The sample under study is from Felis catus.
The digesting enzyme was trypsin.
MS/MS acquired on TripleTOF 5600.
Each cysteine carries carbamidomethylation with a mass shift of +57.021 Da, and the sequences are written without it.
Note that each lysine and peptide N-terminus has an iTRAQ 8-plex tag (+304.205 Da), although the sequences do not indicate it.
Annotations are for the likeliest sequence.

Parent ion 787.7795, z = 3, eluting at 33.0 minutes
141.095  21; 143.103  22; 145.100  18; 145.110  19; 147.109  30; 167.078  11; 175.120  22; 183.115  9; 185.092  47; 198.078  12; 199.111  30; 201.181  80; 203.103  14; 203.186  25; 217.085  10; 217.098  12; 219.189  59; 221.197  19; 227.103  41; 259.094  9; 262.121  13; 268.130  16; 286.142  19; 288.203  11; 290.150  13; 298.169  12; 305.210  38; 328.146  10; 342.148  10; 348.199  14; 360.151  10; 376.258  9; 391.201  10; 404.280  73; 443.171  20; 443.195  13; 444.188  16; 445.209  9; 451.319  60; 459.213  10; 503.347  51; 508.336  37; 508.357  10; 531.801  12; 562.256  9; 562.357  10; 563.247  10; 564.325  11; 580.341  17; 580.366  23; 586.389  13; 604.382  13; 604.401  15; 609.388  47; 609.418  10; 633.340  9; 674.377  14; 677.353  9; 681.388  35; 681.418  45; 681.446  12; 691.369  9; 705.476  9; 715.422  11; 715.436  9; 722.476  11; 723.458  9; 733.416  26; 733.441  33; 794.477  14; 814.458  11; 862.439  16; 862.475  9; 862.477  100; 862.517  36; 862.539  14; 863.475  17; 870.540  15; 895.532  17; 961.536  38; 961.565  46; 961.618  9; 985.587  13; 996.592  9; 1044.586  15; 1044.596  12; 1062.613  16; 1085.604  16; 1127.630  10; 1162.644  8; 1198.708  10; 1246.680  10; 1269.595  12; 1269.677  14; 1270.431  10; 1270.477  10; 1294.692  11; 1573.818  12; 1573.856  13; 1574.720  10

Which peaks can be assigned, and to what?
b1 = 404.280, y1 = 451.319, int(VTEE) = 459.213, b2 = 503.347, y2-H2O = 562.357, y2 = 580.366, b3-H2O = 586.389, b3 = 604.401, y3 = 681.418, b4-H2O = 715.436, b4 = 733.441, y4 = 794.477, b5 = 862.477, b5 iso1 = 863.475, y5 = 895.532, b6 = 961.565, y6 = 996.592, b7-H2O = 1044.586, b7 = 1062.613, b9-H2O = 1246.680

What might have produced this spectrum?
VVTEEVTTTTTTITEK - near certain, 99%